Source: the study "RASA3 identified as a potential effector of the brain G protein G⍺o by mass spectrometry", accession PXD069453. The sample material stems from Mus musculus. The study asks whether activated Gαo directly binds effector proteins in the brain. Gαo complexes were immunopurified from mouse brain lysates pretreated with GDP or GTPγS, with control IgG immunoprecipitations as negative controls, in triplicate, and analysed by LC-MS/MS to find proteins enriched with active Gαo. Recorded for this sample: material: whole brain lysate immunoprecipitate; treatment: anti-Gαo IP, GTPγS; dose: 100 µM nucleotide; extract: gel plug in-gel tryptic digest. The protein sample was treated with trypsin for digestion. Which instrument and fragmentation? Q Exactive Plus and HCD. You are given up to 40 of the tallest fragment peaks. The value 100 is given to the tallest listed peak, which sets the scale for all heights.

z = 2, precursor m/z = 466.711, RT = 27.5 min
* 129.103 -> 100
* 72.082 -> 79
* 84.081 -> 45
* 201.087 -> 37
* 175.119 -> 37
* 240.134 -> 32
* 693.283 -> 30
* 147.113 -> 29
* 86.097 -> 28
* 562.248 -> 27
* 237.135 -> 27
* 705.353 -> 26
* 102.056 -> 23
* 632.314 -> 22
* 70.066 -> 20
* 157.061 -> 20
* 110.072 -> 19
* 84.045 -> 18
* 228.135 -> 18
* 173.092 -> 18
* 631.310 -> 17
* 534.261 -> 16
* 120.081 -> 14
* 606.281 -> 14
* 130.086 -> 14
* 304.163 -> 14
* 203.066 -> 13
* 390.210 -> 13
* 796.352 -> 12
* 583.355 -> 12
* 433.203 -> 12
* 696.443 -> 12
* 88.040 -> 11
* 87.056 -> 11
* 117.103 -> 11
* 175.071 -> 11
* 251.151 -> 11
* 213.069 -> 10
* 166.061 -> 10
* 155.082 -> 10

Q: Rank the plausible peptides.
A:
1. (pyro)-QKMEEER	99%

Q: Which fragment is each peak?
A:
| m/z | ion |
|---|---|
| 84.081 | Imm-K-NH3 |
| 175.119 | y1 |
| 240.134 | b2 |
| 693.283 | y5 |
| 562.248 | y4 |
| 102.056 | Imm-E |
| 84.045 | a1 |
| 304.163 | y2 |
| 433.203 | y3 |